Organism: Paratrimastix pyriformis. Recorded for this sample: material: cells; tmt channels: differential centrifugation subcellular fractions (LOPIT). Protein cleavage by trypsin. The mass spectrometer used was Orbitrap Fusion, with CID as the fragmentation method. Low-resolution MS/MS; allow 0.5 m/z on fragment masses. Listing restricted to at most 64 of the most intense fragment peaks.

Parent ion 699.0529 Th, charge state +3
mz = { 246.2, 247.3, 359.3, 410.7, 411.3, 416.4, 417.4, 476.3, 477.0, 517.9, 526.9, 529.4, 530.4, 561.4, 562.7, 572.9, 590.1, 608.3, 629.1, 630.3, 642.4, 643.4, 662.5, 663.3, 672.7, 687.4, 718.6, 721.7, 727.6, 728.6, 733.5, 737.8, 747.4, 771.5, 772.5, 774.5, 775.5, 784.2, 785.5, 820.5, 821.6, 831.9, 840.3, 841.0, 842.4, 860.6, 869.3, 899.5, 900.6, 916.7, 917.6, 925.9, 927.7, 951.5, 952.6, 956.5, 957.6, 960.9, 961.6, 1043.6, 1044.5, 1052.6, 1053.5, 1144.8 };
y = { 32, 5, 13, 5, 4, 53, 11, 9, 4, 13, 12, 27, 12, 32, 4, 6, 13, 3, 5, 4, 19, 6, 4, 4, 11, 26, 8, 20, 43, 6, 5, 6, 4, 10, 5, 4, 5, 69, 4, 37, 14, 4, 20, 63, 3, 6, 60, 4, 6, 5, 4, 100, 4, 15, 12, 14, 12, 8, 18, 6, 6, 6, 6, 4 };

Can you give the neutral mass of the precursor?
The value is 2094.137 Da, the product of (m/z − 1.00728) and 3.

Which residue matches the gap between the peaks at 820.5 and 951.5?
The distance between the peaks is 131.0, which fits the residue mass of methionine (M), 131.0.

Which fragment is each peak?
m/z 925.9: b15^2
m/z 784.2: b12^2
m/z 869.3: b14^2
m/z 416.4: y4
m/z 727.6: b11^2
m/z 820.5: b5
m/z 246.2: y2
m/z 561.4: b8-H2O^2
m/z 529.4: y5
m/z 642.4: y6
m/z 951.5: b6
m/z 821.6: b5+i
m/z 956.5: y9
m/z 359.3: y3
m/z 590.1: b9-H2O^2
m/z 526.9: b7^2
m/z 530.4: y5+i
m/z 952.6: b6+i
m/z 417.4: y4+i
m/z 771.5: y7
m/z 476.3: b6^2
m/z 960.9: b16^2
m/z 572.9: y11^2
m/z 643.4: y6+i
m/z 1043.6: y10
m/z 1052.6: b7
m/z 772.5: y7+i
m/z 899.5: y8
m/z 1144.8: y11
m/z 608.3: b3

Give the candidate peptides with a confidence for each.
(+229.16)-NYTLVMTSGQEIIGIAR (secure)